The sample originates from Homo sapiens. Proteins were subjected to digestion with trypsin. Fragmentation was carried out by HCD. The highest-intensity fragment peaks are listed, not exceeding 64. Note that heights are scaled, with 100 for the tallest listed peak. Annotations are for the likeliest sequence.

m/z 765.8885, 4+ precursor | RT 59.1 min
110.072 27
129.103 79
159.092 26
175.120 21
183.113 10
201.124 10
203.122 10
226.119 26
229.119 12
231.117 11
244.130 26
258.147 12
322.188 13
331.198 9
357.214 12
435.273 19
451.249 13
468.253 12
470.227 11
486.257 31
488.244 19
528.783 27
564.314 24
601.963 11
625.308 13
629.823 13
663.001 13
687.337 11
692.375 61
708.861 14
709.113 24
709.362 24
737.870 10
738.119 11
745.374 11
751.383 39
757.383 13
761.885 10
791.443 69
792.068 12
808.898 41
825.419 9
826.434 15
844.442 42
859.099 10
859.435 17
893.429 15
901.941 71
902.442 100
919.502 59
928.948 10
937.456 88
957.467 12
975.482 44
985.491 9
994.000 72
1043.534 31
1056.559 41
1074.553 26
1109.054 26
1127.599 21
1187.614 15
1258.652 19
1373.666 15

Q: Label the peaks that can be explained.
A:
y1	175.120
y2	322.188
y3	435.273
y4	564.314
y5	692.375
y6	791.443
y7	919.502
y8	1056.559
y8^2	528.783
y9	1127.599
y10^2	629.823
y11	1373.666
y11^2	687.337
y12^2	751.383
y13^2	808.898
y15^2	937.456
y15^3	625.308
y16^2	994.000
y16^3	663.001
y17^2	1043.534
y18^2	1109.054
y21^3	825.419
y22^3	859.099
y24^4	708.861
b2	229.119
b3	357.214
b4	486.257
b7	745.374
b8	844.442
b9	975.482
b9^2	488.244
b10	1074.553
y7-H2O^2	451.249
y15-NH3^2	928.948
y16-NH3^2	985.491
b8-H2O	826.434
b9-H2O	957.467
a2	201.124
internal VM-CO	203.122
internal VM	231.117
internal DK	244.130
internal KE	258.147
Imm-H	110.072
Imm-W	159.092
y24^4 iso1	709.113
y24^4 iso2	709.362
y22^3 iso1	859.435

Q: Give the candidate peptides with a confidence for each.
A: LDKETTGVMVLAWDKDMAHQVQELFR (confident)